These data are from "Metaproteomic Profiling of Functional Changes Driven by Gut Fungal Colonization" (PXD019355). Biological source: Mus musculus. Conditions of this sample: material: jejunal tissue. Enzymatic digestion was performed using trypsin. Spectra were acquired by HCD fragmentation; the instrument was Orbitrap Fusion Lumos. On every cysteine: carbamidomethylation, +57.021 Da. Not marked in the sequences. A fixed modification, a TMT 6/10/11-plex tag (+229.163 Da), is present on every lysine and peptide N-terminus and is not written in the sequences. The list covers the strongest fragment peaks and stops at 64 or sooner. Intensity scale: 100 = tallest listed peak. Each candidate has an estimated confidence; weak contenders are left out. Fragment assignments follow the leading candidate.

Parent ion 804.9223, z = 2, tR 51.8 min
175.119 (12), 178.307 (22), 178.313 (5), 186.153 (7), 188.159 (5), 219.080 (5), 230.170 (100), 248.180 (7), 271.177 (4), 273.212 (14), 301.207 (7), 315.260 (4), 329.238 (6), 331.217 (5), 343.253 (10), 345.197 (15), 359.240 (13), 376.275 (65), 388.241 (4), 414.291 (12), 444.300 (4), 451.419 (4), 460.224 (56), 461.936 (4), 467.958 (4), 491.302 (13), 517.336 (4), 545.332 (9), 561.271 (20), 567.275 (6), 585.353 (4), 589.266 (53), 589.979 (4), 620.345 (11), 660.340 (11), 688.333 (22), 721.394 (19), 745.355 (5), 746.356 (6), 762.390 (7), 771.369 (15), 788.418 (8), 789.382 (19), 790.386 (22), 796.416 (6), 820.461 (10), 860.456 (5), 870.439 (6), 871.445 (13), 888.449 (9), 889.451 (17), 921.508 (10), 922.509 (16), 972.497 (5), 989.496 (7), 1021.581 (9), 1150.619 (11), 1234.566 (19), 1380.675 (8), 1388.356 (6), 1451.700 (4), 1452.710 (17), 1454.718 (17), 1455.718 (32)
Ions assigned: 376.275 = y1 +K | 491.302 = y2 +D | 620.345 = y3 +E | 721.394 = y4 +T | 820.461 = y5 +V | 921.508 = y6 +T | 345.197 = b1 +D | 460.224 = b2 +D | 589.266 = b3 +E | 688.333 = b4 +V | 789.382 = b5 +T | 888.449 = b6 +V | 989.496 = b7 +T | 771.369 = b5-H2O | 870.439 = b6-H2O | 561.271 = a3 | 660.340 = a4 | 860.456 = a6 | 230.170 = cleaved tag
Best candidate: DDEVTVTEDK
Confidence: 0.99
Modifications: only the fixed ones
Intensity explained: 53%
Backbone bonds with an ion: 9 of 9
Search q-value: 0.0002
Source protein: Large ribosomal subunit protein P1 (Rplp1, P47955)
Residues whose order the peaks leave open: none